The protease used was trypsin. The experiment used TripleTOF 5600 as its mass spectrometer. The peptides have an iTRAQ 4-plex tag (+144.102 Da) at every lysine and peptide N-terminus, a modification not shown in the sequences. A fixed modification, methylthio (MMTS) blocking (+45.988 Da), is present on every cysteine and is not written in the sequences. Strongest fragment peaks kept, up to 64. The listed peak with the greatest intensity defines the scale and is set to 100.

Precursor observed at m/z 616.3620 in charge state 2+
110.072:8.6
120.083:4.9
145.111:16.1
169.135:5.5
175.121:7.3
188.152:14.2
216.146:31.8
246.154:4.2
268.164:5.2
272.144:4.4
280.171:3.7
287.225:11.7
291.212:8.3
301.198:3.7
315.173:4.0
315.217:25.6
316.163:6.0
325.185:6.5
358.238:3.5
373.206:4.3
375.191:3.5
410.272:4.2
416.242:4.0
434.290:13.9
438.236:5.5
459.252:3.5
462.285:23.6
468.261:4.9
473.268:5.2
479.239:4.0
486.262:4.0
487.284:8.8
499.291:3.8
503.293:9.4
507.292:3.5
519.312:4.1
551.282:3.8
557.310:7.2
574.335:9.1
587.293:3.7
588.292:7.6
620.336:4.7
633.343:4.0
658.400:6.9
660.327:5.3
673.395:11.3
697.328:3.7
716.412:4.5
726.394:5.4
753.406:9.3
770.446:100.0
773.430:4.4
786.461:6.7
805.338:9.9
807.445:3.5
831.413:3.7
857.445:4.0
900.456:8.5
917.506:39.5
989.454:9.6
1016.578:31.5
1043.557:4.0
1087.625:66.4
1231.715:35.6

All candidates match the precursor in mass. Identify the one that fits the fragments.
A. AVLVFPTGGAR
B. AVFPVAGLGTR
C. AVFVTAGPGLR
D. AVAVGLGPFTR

B, peptide AVFPVAGLGTR. Matching the b and y ions to the spectrum gives 6 for A, 12 for B, 8 for C and 5 for D.

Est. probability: 0.99
Interpreted peaks: {"175.121": "y1", "503.293": "y5", "574.335": "y6", "673.395": "y7", "770.446": "y8", "917.506": "y9", "1016.578": "y10", "216.146": "b1", "315.217": "b2", "462.285": "b3", "658.400": "b5", "786.461": "b7", "315.173": "y3-H2O", "316.163": "y3-NH3", "486.262": "y5-NH3", "557.310": "y6-NH3", "188.152": "a1", "287.225": "a2", "434.290": "a3", "268.164": "internal PVA", "325.185": "internal PVAG", "120.083": "immonium F", "145.111": "whole tag"}